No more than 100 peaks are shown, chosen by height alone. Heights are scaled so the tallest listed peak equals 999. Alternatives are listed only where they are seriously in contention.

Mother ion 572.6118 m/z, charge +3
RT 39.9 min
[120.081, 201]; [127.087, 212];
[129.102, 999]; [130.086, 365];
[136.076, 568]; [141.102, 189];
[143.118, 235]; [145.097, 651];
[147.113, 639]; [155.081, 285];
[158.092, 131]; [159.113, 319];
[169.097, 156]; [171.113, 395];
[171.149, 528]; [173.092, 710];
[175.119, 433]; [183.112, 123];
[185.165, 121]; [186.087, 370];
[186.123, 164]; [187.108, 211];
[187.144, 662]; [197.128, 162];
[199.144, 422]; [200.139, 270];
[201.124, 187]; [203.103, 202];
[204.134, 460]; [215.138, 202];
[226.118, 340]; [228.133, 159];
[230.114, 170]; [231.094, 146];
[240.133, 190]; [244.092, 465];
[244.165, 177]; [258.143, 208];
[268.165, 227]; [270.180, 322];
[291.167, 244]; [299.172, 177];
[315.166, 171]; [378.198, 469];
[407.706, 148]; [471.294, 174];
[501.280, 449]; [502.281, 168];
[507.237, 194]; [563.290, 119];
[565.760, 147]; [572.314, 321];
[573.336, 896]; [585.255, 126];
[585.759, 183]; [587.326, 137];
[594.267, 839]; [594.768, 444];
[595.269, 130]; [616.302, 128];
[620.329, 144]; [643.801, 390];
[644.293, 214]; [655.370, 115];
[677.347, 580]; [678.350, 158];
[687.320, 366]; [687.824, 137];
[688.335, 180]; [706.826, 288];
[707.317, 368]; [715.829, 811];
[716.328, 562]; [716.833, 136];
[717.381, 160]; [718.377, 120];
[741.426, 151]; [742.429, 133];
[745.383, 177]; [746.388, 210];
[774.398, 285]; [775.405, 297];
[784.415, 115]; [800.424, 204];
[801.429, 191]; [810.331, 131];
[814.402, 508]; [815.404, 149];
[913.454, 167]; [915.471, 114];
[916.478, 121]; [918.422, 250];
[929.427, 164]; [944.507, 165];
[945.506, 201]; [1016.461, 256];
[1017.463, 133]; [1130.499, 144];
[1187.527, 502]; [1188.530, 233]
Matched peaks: 147.113 y1 +K, 204.134 y2 +G, 291.167 y3 +S, 378.198 y4 +S, 507.237 y5 +E, 620.329 y6 +L, 677.347 y7 +G, 814.402 y8 +H, 407.706 y8^2+, 929.427 y9 +D, 1016.461 y10 +S, 1130.499 y11 +N, 565.760 y11^2+, 1187.527 y12 +G, 594.267 y12^2+, 643.801 y13^2+ +V, 687.320 y14^2+ +S, 715.829 y15^2+ +G, 173.092 b2 +AT, 129.102 y1-H2O, 130.086 y1-NH3, 186.123 y2-H2O, 187.108 y2-NH3, 585.255 y12-H2O^2+, 585.759 y12-NH3^2+, 706.826 y15-H2O^2+, 707.317 y15-NH3^2+, 155.081 b2-H2O, 268.165 b3-H2O, 145.097 a2, 143.118 internal IG-CO, 171.113 internal IG, 187.144 internal TI-CO, 197.128 internal TI-H2O, 215.138 internal TI, 240.133 internal IGS-H2O, 258.143 internal IGS, 594.768 y12^2+ isotope, 595.269 y12^2+ 2nd isotope, 678.350 y7 isotope, 687.824 y14^2+ isotope, 716.328 y15^2+ isotope, 716.833 y15^2+ 2nd isotope, 815.404 y8 isotope, 1017.463 y10 isotope, 1188.530 y12 isotope
Possible sequences: {"ATIGSVGNSDHGLESSGK": "99%"}
Chemical formula: C69H114N22O29; Error: +0.8 ppm; Intensity explained: 55%; Backbone bonds with an ion: 16 of 17; Measured neutral mass: 1714.814 Da; Order taken from the database: A1-T2

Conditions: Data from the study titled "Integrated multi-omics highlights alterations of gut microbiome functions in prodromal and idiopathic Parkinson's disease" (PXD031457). Conditions of this sample: organism: human gut metagenome; material: feces. The digest was prepared with trypsin. Data acquired on Q Exactive HF.